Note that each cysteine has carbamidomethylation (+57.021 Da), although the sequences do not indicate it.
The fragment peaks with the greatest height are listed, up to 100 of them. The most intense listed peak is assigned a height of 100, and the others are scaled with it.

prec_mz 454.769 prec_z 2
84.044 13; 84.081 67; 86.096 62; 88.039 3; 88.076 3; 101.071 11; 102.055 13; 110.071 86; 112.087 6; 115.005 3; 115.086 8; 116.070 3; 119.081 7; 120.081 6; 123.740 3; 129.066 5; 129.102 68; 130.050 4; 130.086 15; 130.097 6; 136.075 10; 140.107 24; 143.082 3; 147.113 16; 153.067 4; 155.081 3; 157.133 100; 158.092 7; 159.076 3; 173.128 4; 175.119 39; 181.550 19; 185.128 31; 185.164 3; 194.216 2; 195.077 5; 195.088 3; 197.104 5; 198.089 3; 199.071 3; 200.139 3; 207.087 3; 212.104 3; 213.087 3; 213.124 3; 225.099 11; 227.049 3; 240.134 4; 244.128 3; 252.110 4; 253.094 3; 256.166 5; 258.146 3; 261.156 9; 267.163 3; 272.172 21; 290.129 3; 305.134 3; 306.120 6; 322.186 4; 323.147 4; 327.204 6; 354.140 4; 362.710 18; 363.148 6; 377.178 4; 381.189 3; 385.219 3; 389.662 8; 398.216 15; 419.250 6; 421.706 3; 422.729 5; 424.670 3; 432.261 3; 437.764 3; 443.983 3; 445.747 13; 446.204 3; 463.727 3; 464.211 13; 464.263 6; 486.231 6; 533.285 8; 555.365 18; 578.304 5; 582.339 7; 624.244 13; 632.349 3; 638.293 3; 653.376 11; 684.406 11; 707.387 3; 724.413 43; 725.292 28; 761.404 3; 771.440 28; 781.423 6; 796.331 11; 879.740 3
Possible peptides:
1. AIAAK(prop)HNK | 90%
Mods: propionylation on K5; Molecular formula: C40H69N13O11; Monoisotopic mass: 907.5240 Da; Explained intensity: 52%; Backbone bonds with an ion: 7 of 7; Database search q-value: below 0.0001; Organism: Homo sapiens
Annotation:
a2	157.133
immonium H	110.071
y1-H2O	129.102
immonium K-NH3	84.081
immonium L/I	86.096
y6	724.413
b2	185.128
y6^2+	362.710
y1	147.113
y3	398.216
y1-NH3	130.086
y5	653.376
y2	261.156
y4	582.339
int AAK(prop)H	464.263
y7^2+	419.250
b4	327.204
b3	256.166
y3-NH3	381.189
y6-NH3	707.387
y2-NH3	244.128

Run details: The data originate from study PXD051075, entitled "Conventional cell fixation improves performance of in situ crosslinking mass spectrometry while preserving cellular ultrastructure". Species listed for the study: Escherichia coli and Homo sapiens. Experimental condition: strain: A549; material: cells; treatment: 4% formaldehyde fixation; dose: 1 mM labeling reagent; time: 30 min labeling; medium: Ham's F-12K with 10% FBS. Enzymatic digestion was performed using trypsin. Spectra from Orbitrap Eclipse, fragmentation method HCD.